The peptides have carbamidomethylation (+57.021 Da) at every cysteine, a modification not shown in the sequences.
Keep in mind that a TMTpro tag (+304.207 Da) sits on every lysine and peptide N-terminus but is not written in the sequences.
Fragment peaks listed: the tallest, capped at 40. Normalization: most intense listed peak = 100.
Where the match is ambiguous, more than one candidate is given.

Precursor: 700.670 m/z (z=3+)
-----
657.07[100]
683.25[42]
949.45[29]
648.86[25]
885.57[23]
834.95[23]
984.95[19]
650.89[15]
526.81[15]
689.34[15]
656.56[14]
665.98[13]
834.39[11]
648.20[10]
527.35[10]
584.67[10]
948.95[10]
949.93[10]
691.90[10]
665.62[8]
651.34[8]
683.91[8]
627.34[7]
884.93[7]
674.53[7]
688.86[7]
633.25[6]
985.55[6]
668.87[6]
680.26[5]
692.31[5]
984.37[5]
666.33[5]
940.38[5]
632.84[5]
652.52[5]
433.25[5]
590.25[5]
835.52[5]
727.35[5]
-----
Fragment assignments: 648.20 is y7; 526.81 is b7²⁺; 632.84 is b9²⁺; 683.25 is b10²⁺; 884.93 is b15²⁺; 949.45 is b16²⁺; 984.95 is b17²⁺; 834.39 is y16²⁺ or b14²⁺
Best match: GAYHFATPDTSSGATQAN
Match confidence: 99%
PTMs: only the fixed ones
Molecular formula: C84[13C]7H135N23[15N]2O32
Calculated mass: 2098.9881 Da
Intensity explained: 26%
Bonds covered: 7 of 17
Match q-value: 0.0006
Residues the ladder does not order: G1-T7, P8-D9, S12-T15

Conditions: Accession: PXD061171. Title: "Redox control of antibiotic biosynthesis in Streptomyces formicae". organism=Streptomyces formicae. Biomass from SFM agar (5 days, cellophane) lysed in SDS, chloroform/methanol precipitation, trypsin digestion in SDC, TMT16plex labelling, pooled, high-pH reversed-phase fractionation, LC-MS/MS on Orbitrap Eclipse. Recorded for this sample: material: whole-cell biomass; medium: SFM agar; time: 5 days growth. Digestion enzyme: trypsin. The measurements used Orbitrap Eclipse as the mass spectrometer and CID for fragmentation. Low-resolution MS/MS; allow 0.5 m/z on fragment masses.